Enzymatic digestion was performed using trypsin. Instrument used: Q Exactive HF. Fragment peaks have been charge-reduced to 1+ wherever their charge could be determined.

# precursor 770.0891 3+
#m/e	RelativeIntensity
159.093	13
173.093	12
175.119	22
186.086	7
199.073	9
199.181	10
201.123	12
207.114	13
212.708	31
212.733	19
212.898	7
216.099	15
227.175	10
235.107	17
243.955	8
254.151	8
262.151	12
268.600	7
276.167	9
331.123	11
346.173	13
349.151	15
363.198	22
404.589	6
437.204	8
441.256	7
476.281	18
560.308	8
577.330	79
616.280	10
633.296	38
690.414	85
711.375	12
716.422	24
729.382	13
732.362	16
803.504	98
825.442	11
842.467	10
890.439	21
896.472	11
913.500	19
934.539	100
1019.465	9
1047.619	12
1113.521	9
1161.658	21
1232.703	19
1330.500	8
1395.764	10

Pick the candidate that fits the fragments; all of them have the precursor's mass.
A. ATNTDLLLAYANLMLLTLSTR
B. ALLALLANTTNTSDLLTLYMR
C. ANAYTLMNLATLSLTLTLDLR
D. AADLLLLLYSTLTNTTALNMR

A: ATNTDLLLAYANLMLLTLSTR. The b and y ion matches total 16 for A, 1 for B, 2 for C and 1 for D.

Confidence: 99%
Peaks accounted for: 934.54 -> y8 | 803.50 -> y7 | 690.41 -> y6 | 577.33 -> y5 | 363.20 -> y3 | 175.12 -> y1 | 1161.66 -> y10 | 1232.70 -> y11 | 913.50 -> b9 | 476.28 -> y4 | 235.11 -> internal AY | 349.15 -> internal YAN | 216.10 -> internal TN | 729.38 -> b7 | 207.11 -> internal AY-CO | 346.17 -> y3-NH3 | 1047.62 -> y9 | 711.38 -> b7-H2O | 201.12 -> internal LS | 173.09 -> b2 | 825.44 -> b8-NH3 | 896.47 -> b9-NH3 | 331.12 -> internal NTD | 842.47 -> b8 | 227.18 -> internal LL | 199.18 -> internal LL-CO | 1395.76 -> y12 | 276.17 -> y2 | 560.31 -> y5-NH3 | 186.09 -> internal AN